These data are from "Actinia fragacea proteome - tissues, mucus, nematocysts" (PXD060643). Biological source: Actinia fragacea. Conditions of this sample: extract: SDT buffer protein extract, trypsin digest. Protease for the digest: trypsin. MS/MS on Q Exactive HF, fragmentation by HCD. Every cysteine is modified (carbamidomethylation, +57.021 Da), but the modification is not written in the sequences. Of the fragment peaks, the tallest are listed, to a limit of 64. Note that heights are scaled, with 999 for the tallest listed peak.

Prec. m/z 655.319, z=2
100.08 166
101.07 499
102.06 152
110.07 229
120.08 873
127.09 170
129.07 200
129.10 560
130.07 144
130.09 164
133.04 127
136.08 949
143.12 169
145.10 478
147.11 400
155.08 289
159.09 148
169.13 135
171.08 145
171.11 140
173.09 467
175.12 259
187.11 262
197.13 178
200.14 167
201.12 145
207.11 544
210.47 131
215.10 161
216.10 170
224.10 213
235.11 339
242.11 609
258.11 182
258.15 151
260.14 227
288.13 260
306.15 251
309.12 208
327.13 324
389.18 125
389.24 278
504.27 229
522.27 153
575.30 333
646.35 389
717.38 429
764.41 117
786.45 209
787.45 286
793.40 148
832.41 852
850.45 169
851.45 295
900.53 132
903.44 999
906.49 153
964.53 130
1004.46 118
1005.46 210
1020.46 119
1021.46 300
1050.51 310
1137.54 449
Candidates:
1. ATSFADAAADLEK 99%
Modifications: none
Elemental formula: C56H88N14O22
Theoretical neutral mass: 1308.6198 Da
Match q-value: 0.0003
Neutral mass: 1308.623 Da
Specificity: one end was not made by the enzyme
Order not fixed by the main ion series: A1-T2, L11-E12
Annotation: 102.06 -> imm. E, 120.08 -> imm. F, 129.10 -> y1-H2O+, 130.09 -> y1-NH3+, 145.10 -> a2+, 147.11 -> y1+, 155.08 -> b2-H2O+, 173.09 -> b2+, 207.11 -> int SF-CO, 235.11 -> int SF, 242.11 -> b3-H2O+, 258.11 -> int ADA, 258.15 -> y2-H2O+, 288.13 -> int SFA-H2O, 306.15 -> int SFA, 389.18 -> b4-H2O+, 389.24 -> y3+, 504.27 -> y4+, 575.30 -> y5+, 646.35 -> y6+, 717.38 -> y7+, 832.41 -> y8+, 903.44 -> y9+, 1050.51 -> y10+, 1137.54 -> y11+